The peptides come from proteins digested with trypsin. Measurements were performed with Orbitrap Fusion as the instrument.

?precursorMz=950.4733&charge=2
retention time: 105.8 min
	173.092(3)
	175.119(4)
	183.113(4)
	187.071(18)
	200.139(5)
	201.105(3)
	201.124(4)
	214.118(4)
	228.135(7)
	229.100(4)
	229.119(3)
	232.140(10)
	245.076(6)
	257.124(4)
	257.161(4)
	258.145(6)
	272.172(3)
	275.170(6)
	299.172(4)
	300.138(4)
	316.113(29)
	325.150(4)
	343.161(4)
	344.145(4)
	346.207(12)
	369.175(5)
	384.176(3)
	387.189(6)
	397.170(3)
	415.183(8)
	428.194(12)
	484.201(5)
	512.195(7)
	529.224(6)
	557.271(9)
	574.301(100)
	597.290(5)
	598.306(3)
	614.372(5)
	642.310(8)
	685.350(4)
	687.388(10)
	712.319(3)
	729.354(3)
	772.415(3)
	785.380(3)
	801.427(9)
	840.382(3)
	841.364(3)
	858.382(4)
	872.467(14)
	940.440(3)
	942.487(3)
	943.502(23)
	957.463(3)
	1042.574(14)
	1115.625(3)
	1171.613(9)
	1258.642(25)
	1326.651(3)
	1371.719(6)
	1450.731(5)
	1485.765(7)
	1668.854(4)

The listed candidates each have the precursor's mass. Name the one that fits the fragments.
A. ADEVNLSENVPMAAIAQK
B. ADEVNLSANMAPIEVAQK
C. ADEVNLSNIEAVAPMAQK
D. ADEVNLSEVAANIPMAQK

Final answer: D, ADEVNLSEVAANIPMAQK. Matched b and y ion counts: 14 for A, 13 for B, 14 for C and 20 for D.

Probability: 99%
Ions assigned:
- y2, 275.17
- y3, 346.21
- y5, 574.30
- y6, 687.39
- y7, 801.43
- y8, 872.47
- y9, 943.50
- y10, 1042.57
- y11, 1171.61
- y12, 1258.64
- y13, 1371.72
- y14, 1485.77
- b2, 187.07
- b3, 316.11
- b4, 415.18
- b5, 529.22
- b6, 642.31
- b8, 858.38
- b9, 957.46
- b13, 1326.65
- y2-H2O, 257.16
- y2-NH3, 258.15
- y5-NH3, 557.27
- b4-H2O, 397.17
- b5-NH3, 512.20
- b7-NH3, 712.32
- b8-H2O, 840.38
- b8-NH3, 841.36
- a4, 387.19
- internal-LS-H2O, 183.11
- internal-NL-CO, 200.14
- internal-PM-CO, 201.11
- internal-LS, 201.12
- internal-VN, 214.12
- internal-NL, 228.14
- internal-PM, 229.10
- internal-EV, 229.12
- internal-DE, 245.08
- internal-AAN, 257.12
- internal-ANI, 299.17
- internal-PMA, 300.14
- internal-EVN-H2O, 325.15
- internal-EVN, 343.16
- internal-DEV, 344.15
- internal-PMAQ, 428.19